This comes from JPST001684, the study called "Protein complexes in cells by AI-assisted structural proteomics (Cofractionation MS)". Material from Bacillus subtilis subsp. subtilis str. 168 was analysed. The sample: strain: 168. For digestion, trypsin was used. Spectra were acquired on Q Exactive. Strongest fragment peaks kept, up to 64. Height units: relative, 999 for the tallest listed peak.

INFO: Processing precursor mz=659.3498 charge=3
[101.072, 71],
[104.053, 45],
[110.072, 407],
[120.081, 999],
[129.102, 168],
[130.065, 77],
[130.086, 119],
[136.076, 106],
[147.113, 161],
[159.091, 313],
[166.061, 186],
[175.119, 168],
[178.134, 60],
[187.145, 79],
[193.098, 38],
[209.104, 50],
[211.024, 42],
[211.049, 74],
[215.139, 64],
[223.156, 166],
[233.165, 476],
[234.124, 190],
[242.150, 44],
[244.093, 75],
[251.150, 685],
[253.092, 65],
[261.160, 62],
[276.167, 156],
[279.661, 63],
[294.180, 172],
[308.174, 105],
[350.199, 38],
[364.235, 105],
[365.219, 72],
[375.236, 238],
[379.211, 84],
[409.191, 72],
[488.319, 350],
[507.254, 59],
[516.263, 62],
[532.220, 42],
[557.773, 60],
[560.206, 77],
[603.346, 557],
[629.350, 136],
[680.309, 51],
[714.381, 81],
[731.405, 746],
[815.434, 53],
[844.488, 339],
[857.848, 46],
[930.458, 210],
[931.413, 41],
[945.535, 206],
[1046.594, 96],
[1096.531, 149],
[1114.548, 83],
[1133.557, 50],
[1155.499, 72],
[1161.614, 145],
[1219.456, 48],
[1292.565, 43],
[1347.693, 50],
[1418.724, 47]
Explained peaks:
m/z 731.405: y6
m/z 251.150: b2
m/z 603.346: y5
m/z 110.072: immonium H
m/z 488.319: y4
m/z 844.488: y7
m/z 159.091: immonium W
m/z 375.236: y3
m/z 930.458: b8
m/z 945.535: y8
m/z 175.119: y1
m/z 223.156: a2
m/z 276.167: y2
m/z 1161.614: y10
m/z 629.350: b6
m/z 364.235: b3
m/z 308.174: internal HLG
m/z 1046.594: y9
m/z 379.211: internal LGHA
m/z 1114.548: b10-H2O
m/z 714.381: y6-NH3
m/z 187.145: internal TL-CO
m/z 244.093: internal QD
m/z 101.072: immonium Q
m/z 215.139: internal TL
m/z 279.661: b5 2+
m/z 557.773: b10-H2O 2+
m/z 507.254: b9-H2O 2+
m/z 815.434: b7
m/z 1347.693: y11
m/z 209.104: internal HA
m/z 1418.724: y12
m/z 242.150: internal LQ
Best match: LHLGHAWDTTLQDIVTR (confident)
PTMs: none; Elemental formula: C88H138N26O26; Precursor error: +0.0 ppm; Explained intensity: 61%; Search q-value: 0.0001; Order not fixed by the main ion series: L1-H2, G4-H5